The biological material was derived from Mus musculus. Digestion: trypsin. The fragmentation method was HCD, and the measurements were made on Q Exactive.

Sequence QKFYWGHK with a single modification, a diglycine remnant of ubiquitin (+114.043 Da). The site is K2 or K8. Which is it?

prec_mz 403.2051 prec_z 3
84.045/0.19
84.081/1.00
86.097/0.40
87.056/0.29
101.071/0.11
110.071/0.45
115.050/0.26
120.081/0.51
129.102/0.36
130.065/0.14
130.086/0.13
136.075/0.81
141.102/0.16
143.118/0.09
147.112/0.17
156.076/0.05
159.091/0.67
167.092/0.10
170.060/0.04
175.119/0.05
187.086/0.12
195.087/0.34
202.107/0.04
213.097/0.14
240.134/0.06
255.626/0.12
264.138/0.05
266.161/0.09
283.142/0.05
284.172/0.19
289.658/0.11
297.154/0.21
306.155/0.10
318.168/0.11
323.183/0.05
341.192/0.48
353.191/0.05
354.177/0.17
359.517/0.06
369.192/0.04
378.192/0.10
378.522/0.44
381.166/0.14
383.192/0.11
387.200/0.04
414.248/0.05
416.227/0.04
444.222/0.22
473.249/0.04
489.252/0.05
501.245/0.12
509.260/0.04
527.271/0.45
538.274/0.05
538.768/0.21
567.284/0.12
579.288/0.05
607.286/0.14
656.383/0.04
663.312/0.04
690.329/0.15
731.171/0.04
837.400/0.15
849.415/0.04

QK[GG]FYWGHK, with K2 as the site. Compatible with y2+ at 284.172, y3+ at 341.192 and y4+ at 527.271: K2. Not compatible: K8.

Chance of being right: 0.99
Fragment matches:
imm. K-NH3: 84.081
imm. Y: 136.075
imm. W: 159.091
imm. F: 120.081
y3+: 341.192
y4+: 527.271
imm. H: 110.071
y1-H2O+: 129.102
internal GH: 195.087
imm. Q-NH3: 84.045
y2+: 284.172
y1+: 147.112
b2-NH3+: 354.177
y5+: 690.329
y6+: 837.400
internal WGH: 381.166
y1-NH3+: 130.086
b3-NH3+: 501.245
y4-NH3++: 255.626
a1+: 101.071
internal GH-CO: 167.092
y2-H2O+: 266.161
y3-H2O+: 323.183
y4++: 264.138
b2-H2O+: 353.191
y4-H2O+: 509.260